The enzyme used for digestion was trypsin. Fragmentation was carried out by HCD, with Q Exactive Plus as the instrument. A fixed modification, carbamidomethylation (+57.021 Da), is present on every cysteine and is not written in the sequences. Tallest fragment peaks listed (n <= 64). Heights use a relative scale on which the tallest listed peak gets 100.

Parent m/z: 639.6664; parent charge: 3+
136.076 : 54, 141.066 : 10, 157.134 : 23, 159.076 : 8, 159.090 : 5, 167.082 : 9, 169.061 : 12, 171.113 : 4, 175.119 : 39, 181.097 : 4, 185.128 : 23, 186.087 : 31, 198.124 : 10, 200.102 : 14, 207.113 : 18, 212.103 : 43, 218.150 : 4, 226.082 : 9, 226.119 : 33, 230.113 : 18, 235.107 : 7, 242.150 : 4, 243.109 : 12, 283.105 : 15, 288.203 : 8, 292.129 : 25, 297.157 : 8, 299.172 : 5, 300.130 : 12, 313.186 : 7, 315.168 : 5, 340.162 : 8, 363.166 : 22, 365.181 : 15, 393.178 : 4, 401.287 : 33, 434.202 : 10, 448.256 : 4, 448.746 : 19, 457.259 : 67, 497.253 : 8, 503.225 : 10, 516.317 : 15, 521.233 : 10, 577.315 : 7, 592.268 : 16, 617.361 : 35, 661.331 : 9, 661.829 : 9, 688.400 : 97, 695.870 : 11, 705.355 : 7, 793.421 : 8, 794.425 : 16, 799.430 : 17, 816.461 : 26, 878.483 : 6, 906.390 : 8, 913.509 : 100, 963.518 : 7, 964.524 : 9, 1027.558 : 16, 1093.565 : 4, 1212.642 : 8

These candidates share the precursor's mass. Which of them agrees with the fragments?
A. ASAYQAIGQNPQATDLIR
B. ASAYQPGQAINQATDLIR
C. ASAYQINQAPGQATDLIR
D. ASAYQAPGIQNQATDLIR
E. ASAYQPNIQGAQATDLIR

ASAYQAIGQNPQATDLIR, choice A. Count the b and y ions that match: 17 for A, 11 for B, 11 for C, 12 for D and 11 for E.

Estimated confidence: very high, 99%
Peak identities: 175.119 [y1], 288.203 [y2], 401.287 [y3], 516.317 [y4], 617.361 [y5], 688.400 [y6], 816.461 [y7], 913.509 [y8], 457.259 [y8++], 1027.558 [y9], 1212.642 [y11], 159.076 [b2], 230.113 [b3], 393.178 [b4], 521.233 [b5], 592.268 [b6], 705.355 [b7], 799.430 [y7-NH3], 448.256 [y8-H2O++], 448.746 [y8-NH3++], 141.066 [b2-H2O], 212.103 [b3-H2O], 503.225 [b5-H2O], 365.181 [a4], 157.134 [internal AI-CO], 171.113 [internal IG], 185.128 [internal AI], 186.087 [internal GQ], 198.124 [internal PQ-CO], 200.102 [internal QA], 207.113 [internal AY-CO], 226.119 [internal PQ], 235.107 [internal AY], 242.150 [internal AIG], 243.109 [internal QN], 292.129 [internal YQ], 297.157 [internal PQA], 299.172 [internal IGQ], 300.130 [internal GQN], 313.186 [internal QAI], 340.162 [internal QNP], 363.166 [internal AYQ], 434.202 [internal AYQA], 136.076 [Y immonium]